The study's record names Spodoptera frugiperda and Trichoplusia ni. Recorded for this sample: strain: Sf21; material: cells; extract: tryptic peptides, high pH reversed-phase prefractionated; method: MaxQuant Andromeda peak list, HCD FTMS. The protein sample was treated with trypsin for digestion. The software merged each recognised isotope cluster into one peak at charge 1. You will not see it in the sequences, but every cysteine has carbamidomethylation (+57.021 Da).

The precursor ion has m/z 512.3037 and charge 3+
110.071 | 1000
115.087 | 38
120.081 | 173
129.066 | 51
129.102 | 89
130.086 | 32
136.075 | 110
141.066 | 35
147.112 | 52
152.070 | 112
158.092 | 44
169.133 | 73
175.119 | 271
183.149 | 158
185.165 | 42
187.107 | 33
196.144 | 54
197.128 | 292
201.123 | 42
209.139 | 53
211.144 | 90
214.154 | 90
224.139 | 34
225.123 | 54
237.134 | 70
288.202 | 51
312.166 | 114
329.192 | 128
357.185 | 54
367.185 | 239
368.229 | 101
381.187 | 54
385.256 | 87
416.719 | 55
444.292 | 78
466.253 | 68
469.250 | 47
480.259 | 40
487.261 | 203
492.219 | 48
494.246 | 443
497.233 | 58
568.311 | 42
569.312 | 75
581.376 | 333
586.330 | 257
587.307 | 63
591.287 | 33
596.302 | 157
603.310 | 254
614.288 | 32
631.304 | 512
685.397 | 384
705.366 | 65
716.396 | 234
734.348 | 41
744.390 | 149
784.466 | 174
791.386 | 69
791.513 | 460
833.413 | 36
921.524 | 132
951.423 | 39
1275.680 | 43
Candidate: RAEHHLPLPVPLR (99%)
Modifications: none
Elemental formula: C70H115N23O16
Calculated monoisotopic mass: 1533.8892 Da
Mass error: +0.0 ppm
Matched intensity: 58%
Backbone bonds with an ion: 8 of 12
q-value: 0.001
Peak assignments: 175.119 -> y1; 288.202 -> y2; 385.256 -> y3; 581.376 -> y5; 791.513 -> y7; 357.185 -> b3; 494.246 -> b4; 631.304 -> b5; 744.390 -> b6; 158.092 -> y1-NH3; 368.229 -> y3-NH3; 444.292 -> y8-NH3++; 469.250 -> b8-NH3++; 329.192 -> a3; 466.253 -> a4; 603.310 -> a5; 716.396 -> a6; 169.133 -> PV-CO internal; 183.149 -> LP-CO internal; 197.128 -> PV internal; 211.144 -> LP internal; 110.071 -> immonium H